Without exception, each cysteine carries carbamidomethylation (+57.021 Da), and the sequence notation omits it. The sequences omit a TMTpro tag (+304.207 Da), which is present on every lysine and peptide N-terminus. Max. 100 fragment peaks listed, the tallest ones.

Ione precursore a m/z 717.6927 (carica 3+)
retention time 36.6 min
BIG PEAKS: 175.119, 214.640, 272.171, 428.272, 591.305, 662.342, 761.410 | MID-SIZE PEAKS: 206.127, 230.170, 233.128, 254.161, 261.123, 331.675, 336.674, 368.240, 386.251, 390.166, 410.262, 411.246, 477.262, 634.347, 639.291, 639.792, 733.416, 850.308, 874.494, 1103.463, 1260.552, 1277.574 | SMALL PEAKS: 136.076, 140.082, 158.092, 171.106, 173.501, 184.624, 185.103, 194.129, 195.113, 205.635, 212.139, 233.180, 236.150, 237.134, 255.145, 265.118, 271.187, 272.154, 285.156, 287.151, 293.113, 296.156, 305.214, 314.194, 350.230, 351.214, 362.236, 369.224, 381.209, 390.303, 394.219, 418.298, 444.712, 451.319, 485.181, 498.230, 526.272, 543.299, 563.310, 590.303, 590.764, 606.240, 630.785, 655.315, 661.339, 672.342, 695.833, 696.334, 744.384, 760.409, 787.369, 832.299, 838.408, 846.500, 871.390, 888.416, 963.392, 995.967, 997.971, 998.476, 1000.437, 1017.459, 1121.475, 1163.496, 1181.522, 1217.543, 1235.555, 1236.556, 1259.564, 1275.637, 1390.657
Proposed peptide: GDNAVIPYETDEDPRR
Chance of being right: 99%
Modified residues: only the fixed ones | Calculated mass: 2150.0565 Da | Matched intensity: 81% | Bonds covered: 14 of 15 | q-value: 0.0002 | Protein: Rho GTPase-activating protein 35 (Arhgap35, P81128) | Position in protein: 1200-1215 | Species: Rattus norvegicus | Measured neutral mass: 2150.056 Da | Order not fixed by the main ion series: P14-R15
Explained peaks: imm. Y 136.076, y1-NH3 158.092, y1 175.119, y3-NH3^2 206.127, y3^2 214.640, internal PY-CO 233.128, internal PR 254.161, internal PY 261.123, internal YE-CO 265.118, y4^2 272.154, internal NAV 285.156, internal YE 293.113, intact tag 305.214, y2-NH3 314.194, y5^2 336.674, b1 362.236, internal PYE 390.166, y3-H2O 410.262, y3-NH3 411.246, y3 428.272, y7^2 444.712, b2 477.262, internal EDPR 498.230, y4-NH3 526.272, y4 543.299, a3 563.310, y9^2 590.764, b3 591.305, internal PYETD 606.240, a4 634.347, y10^2 639.291, y10^2 13C 639.792, y5-NH3 655.315, b4 662.342, y5 672.342, y11^2 695.833, y11^2 13C 696.334, a5 733.416, b5-NH3 744.384, b5 761.410, y6 787.369, a6 846.500, y7-NH3 871.390, b6 874.494, y7 888.416, y8-NH3 1000.437, y8 1017.459, y9-NH3 1163.496, y10-H2O 1259.564, y10-NH3 1260.552, y10 1277.574, y11 1390.657

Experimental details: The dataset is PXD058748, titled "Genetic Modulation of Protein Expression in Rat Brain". In terms of species, the sample is from Rattus norvegicus. Sample details: material: whole brain. Digested with trypsin. For these measurements the instrument was Orbitrap Fusion and fragmentation was done by HCD.